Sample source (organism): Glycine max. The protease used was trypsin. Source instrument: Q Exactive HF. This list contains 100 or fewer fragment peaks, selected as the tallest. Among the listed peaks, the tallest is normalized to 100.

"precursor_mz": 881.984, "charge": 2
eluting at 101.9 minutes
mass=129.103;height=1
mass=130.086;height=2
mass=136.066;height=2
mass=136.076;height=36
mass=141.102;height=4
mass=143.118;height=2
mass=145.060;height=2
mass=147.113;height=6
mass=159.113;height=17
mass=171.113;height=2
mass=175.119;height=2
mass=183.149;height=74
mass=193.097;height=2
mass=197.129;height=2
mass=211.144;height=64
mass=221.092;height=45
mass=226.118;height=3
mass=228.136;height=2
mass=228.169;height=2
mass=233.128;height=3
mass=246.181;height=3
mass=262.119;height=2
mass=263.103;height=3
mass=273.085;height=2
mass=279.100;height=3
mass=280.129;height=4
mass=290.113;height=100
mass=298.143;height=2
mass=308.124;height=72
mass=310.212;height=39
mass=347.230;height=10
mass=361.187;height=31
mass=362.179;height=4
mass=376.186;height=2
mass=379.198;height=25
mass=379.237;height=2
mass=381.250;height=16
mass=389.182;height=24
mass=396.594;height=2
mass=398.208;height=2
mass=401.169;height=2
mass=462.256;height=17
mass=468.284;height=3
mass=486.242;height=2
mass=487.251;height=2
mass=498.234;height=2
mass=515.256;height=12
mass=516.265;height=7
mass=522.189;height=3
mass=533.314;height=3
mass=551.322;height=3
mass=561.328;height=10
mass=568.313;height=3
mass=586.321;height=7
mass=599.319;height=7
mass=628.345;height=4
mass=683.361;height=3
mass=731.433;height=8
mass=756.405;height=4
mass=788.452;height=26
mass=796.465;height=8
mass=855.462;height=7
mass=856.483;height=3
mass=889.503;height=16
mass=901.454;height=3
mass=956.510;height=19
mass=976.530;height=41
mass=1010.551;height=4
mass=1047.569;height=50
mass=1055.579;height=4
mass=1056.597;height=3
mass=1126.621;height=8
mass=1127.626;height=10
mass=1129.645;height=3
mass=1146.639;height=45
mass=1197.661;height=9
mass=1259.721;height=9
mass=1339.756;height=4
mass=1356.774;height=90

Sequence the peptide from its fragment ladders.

Since the precursor at m/z 881.984 has charge 2+, its neutral mass is 1761.953 Da.

y series | from C-terminus | start H2O + H+ (19.018):
y1 147.113: +128.095 = K
y2 246.181: +99.068 = V
y3 347.230: +101.049 = T
y4 462.256: +115.026 = D
y5 561.328: +99.072 = V
y7 731.433: +170.105 = possibly A + V, or G + L/I
y8 788.452: +57.019 = G
y9 889.503: +101.051 = T
y10 976.530: +87.027 = S
y11 1047.569: +71.039 = A
y12 1146.639: +99.070 = V
y13 1259.721: +113.082 = L/I
y14 1356.774: +97.053 = P
The last y ion falls 406.19 short of MH+, which corresponds to a gap (residues unknown)

b ladder (N-terminus first), start = proton (1.007):
b2 221.092: +220.085 = possibly G + Y
b3 308.124: +87.032 = S

Between the cleavages of b 308.124 and y 1356.774, by the precursor mass: 99.07 = V

What the steps support is [gap 220.085]SVPLVASTG[gap 170.105]VDTVK; they leave the rest open. L is written for L/I.

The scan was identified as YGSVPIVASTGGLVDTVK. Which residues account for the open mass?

Gap 220.085 -> YG (220.085)
Gap 170.105 -> GL (170.106)
Its calculated mass is 1761.951 Da, and the precursor gives 1761.953.

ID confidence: 99%
Marked peaks:
| m/z | ion |
|---|---|
| 129.10 | y1-H2O |
| 130.09 | y1-NH3 |
| 136.08 | imm(Y) |
| 143.12 | internal VA-CO |
| 145.06 | internal GS |
| 147.11 | y1 |
| 171.11 | internal VA |
| 183.15 | internal PI-CO |
| 193.10 | a2 |
| 197.13 | internal VP |
| 211.14 | internal PI |
| 221.09 | b2 |
| 228.14 | internal GGL |
| 228.17 | y2-H2O |
| 246.18 | y2 |
| 280.13 | a3 |
| 290.11 | b3-H2O |
| 308.12 | b3 |
| 310.21 | internal VPI |
| 347.23 | y3 |
| 381.25 | internal PIVA |
| 389.18 | b4-H2O |
| 462.26 | y4 |
| 468.28 | internal PIVAS |
| 561.33 | y5 |
| 599.32 | b6-H2O |
| 731.43 | y7 |
| 788.45 | y8 |
| 889.50 | y9 |
| 976.53 | y10 |
| 1047.57 | y11 |
| 1146.64 | y12 |
| 1259.72 | y13 |
| 1339.76 | y14-NH3 |
| 1356.77 | y14 |
Apparently also in the isolation window: DGIDYAAVTVQLPGGER (2+, m/z 880.94): y1 175.12, b4 401.17, y5 515.26, y6 628.35, y7 756.41, y10 1055.58, y11 1126.62, y12 1197.66